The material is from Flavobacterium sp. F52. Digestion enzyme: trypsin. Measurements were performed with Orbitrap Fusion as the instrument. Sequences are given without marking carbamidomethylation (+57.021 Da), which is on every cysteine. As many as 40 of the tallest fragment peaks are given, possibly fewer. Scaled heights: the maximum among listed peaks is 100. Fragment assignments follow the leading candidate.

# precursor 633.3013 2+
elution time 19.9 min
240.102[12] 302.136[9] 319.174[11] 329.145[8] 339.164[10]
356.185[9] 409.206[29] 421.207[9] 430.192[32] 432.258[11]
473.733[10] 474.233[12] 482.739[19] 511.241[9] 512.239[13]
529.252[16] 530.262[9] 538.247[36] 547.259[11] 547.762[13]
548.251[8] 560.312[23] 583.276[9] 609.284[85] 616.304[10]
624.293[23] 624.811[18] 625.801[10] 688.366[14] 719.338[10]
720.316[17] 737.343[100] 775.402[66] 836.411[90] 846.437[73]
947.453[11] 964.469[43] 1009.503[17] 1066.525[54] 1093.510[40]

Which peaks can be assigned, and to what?
302.14 [b3] | 329.15 [EAQ internal] | 409.21 [y3] | 430.19 [b4] | 473.73 [y8-H2O²⁺] | 474.23 [y8-H2O²⁺ iso1] | 482.74 [y8²⁺] | 512.24 [b5-NH3] | 538.25 [y4] | 609.28 [y5] | 624.29 [prec-H2O²⁺] | 719.34 [y6-H2O] | 720.32 [y6-NH3] | 737.34 [y6] | 836.41 [y7] | 947.45 [y8-NH3] | 964.47 [y8]

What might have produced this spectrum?
TEAQVQAEFDK
Estimated probability: 0.85
Lower-ranked matches: TAEQVQAEFDK (confidence 0.15)
The order of two neighbouring residues is in doubt.

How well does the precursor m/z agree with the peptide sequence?
Theoretical m/z 633.3040; mass error -4.3 ppm.

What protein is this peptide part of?
Glucose-6-phosphate isomerase (pgi, A0AAC9D3M2, Flavobacterium anhuiense), residues 436 to 446.